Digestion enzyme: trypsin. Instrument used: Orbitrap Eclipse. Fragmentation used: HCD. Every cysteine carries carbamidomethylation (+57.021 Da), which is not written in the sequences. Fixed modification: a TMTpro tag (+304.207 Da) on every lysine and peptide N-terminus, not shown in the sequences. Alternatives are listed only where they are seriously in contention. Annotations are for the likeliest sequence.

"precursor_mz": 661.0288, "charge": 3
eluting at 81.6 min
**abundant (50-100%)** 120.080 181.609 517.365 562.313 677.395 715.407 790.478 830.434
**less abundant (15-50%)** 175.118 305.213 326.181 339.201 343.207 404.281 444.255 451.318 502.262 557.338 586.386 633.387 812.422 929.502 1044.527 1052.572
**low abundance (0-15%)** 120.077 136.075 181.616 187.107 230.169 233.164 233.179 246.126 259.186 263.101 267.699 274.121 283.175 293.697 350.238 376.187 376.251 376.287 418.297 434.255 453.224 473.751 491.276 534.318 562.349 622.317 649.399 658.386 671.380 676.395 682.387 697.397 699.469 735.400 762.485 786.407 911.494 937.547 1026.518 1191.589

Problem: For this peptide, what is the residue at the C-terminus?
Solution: Arginine, written R.

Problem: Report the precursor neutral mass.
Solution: Take the m/z, subtract 1.00728, multiply what remains by 3, and you get 1980.065 Da.

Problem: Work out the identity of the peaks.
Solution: {"120.08": "imm(F)", "175.12": "y1", "246.13": "int. LC-CO", "263.10": "int. FD", "274.12": "int. LC", "305.21": "whole tag", "326.18": "y3-NH3", "343.21": "y3", "376.19": "int. LFD", "376.29": "a1", "404.28": "b1", "444.26": "y4", "517.37": "b2", "557.34": "y5", "649.40": "a3", "658.39": "y6", "677.40": "b3", "697.40": "y7-H2O", "715.41": "y7", "762.49": "a4", "790.48": "b4", "812.42": "y8-H2O", "830.43": "y8", "911.49": "y9-H2O", "929.50": "y9", "937.55": "b5", "1026.52": "y10-H2O", "1044.53": "y10", "1052.57": "b6", "1191.59": "y11"}

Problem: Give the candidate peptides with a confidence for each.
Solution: VLCLFDVDGTLTPAR
How sure: 99%

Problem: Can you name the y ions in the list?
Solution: y1, y3, y4, y5, y6, y7, y8, y9, y10 and y11.